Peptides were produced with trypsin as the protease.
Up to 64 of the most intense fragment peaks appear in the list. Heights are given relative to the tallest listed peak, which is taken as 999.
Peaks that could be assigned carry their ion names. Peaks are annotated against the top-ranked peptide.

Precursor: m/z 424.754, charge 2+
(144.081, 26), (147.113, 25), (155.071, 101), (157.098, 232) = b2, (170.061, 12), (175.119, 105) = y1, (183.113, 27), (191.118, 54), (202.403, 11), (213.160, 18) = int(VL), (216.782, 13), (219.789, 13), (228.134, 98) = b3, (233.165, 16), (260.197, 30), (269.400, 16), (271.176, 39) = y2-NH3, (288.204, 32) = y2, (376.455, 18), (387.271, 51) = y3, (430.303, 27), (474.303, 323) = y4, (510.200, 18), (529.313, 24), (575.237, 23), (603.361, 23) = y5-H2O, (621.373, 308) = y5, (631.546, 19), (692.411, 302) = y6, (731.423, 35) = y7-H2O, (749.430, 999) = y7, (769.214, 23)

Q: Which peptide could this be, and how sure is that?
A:
1. VGAFSVLR 99%

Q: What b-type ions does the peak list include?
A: b2 and b3.

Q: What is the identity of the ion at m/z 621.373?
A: The m/z 621.373 peak is y5, meaning the last 5 residues (FSVLR), charge 1+.

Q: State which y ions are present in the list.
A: y1, y2, y3, y4, y5, y6 and y7.

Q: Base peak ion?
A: m/z 749.430 is identified as y7, representing the last 7 residues (GAFSVLR), charge 1+.